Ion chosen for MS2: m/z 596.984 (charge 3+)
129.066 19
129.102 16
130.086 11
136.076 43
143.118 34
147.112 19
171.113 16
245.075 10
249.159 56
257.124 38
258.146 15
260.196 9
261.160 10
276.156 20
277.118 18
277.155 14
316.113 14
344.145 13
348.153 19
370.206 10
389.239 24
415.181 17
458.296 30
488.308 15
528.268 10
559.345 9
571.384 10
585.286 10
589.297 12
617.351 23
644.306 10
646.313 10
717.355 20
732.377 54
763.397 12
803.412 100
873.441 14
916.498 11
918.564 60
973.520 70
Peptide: GAQIFEAVGLADEVIEK 99%
Molecular formula: C80H129N19O27
Bonds covered: 14 of 16
Neutral mass: 1787.930 Da
Order not shown by the fragments: G1-A2, F5-E6
Fragment ions:
129.066 19 b2
129.102 16 y1-H2O
130.086 11 y1-NH3
136.076 43 ?
143.118 34 int AV-CO
147.112 19 y1
171.113 16 int AV
245.075 10 int DE
249.159 56 ?
257.124 38 b3
258.146 15 y2-H2O
260.196 9 ?
261.160 10 int IF
276.156 20 y2
277.118 18 int FE
277.155 14 ?
316.113 14 int ADE
344.145 13 int DEV
348.153 19 int FEA
370.206 10 b4
389.239 24 y3
415.181 17 int ADEV
458.296 30 ?
488.308 15 y4
528.268 10 ?
559.345 9 ?
571.384 10 ?
585.286 10 ?
589.297 12 ?
617.351 23 y5
644.306 10 ?
646.313 10 b6
717.355 20 b7
732.377 54 y6
763.397 12 ?
803.412 100 y7
873.441 14 b9
916.498 11 y8
918.564 60 ?
973.520 70 y9

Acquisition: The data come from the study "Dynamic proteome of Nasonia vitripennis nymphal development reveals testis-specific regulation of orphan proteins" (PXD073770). Origin (species): Nasonia vitripennis. The proteins were cleaved with trypsin. Mass spectrometer: Q Exactive HF.